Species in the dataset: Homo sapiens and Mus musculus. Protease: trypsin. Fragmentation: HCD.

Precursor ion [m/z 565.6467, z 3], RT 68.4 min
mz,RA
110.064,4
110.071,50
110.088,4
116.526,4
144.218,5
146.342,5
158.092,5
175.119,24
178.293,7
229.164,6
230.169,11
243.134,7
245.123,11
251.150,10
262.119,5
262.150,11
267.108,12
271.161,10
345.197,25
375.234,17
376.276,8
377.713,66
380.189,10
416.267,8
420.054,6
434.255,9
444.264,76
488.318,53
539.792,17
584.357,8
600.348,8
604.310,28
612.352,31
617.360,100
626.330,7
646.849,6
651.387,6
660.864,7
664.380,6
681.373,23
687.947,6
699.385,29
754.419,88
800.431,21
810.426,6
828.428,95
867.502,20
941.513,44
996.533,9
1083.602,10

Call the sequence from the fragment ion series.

Precursor m/z 565.6467, charge 3+, neutral mass 1693.918 Da.

y series | from C-terminus | start H2O + H+ (19.018):
y1 175.119: +156.101 = R
y2 262.150: +87.031 = S
y3 375.234: +113.084 = L/I
y4 488.318: +113.084 = L/I
y5 617.360: +129.042 = E
y6 754.419: +137.059 = H
y7 867.502: +113.083 = L/I
Going from the last y ion to the whole peptide (MH+): 827.42 = residues left unassigned

b ladder, starting at 1.007 for a proton, read from the N-terminus:
b1 345.197: +344.190 = D with the terminal +229.16
b2 444.264: +99.067 = V
b4 612.352: +168.088 = a gap that could be A + P
b5 699.385: +87.033 = S
b6 828.428: +129.043 = E
b7 941.513: +113.085 = L/I

Partial sequence: (+229.16)-DV<gap 168.088>SELHELLSR. L = Leu or Ile.

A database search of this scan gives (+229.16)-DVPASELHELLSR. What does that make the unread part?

PA accounts for the 168.088 gap (calc. 168.090).
Peptide mass: 1693.920 Da (calculated).

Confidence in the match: very strong
Fragment annotation: y1 175.119 | y2 262.150 | y3 375.234 | y4 488.318 | y5 617.360 | y6 754.419 | y6++ 377.713 | y7 867.502 | y7++ 434.255 | b1 345.197 | b2 444.264 | b4 612.352 | b5 699.385 | b6 828.428 | b7 941.513 | b8++ 539.792 | b9++ 604.310 | y1-NH3 158.092 | y2-NH3 245.123 | b5-H2O 681.373 | a2 416.267 | a4 584.357 | a6 800.431 | int EL 243.134 | int LH 251.150 | int HE 267.108 | int ELH 380.189 | imm(H) 110.071 | tag ion 230.169